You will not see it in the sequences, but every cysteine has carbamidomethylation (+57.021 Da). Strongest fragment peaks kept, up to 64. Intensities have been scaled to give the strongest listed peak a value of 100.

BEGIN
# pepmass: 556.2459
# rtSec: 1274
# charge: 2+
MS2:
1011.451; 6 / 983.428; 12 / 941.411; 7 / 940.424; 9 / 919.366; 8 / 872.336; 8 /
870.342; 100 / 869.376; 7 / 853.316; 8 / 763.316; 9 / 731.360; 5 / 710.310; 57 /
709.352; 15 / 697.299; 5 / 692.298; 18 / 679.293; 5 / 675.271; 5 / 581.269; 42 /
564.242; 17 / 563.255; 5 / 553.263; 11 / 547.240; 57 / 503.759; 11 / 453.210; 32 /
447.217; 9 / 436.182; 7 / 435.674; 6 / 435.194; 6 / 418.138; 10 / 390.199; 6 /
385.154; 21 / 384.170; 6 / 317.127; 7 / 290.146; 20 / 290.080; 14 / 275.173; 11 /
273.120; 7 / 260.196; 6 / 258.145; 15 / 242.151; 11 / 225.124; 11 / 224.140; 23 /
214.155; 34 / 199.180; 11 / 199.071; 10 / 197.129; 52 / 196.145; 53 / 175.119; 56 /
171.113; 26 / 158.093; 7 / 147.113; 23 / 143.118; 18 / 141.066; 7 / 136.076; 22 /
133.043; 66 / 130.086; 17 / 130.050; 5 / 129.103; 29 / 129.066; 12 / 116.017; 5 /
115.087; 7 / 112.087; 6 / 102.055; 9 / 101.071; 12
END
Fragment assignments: y(1) (175.119), y(2) (290.146), y(3) (453.210), y(4) (581.269), y(5) (710.310), y(6) (870.342), y(6)++ (435.674), y(7) (983.428), b(2) (242.151), y(1)-NH3 (158.093), y(2)-NH3 (273.120), y(3)-NH3 (436.182), y(4)-H2O (563.255), y(4)-NH3 (564.242), y(5)-H2O (692.298), y(6)-NH3 (853.316), b(2)-H2O (224.140), b(2)-NH3 (225.124), b(3)-H2O (384.170), b(3)-NH3 (385.154), b(7)-H2O (919.366), a(1) (101.071), a(2) (214.155), precursor-H2O++ (547.240), CE internal (290.080), CEQ internal (418.138), imm E (102.055), imm R-NH3 (112.087), imm C(cam) (133.043), imm Y (136.076)
Leading candidate: QLCEQYDR (high)
PTMs: only the fixed ones | Bond coverage: 7 of 7 | Neutral mass: 1110.477 Da | Order taken from the database: none
Another precursor seems to contribute: VAACGVYDQK (2+), giving y(1) (147.113), b(2) (171.113), y(2) (275.173), y(3) (390.199), y(4) (553.263), y(6) (709.352), y(8) (940.424), y(9) (1011.451)

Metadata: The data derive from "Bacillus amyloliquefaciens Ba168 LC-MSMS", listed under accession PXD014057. This one is from Bacillus amyloliquefaciens. The sample: strain: Ba168 (CGMCC 6462); material: culture supernatant proteins; medium: inorganic nitrogen medium (glucose, ammonium sulfate); time: 72 h; extract: ammonium sulfate precipitate, tryptic digest. Proteolytic enzyme: trypsin. Mass spectrometer: Q Exactive.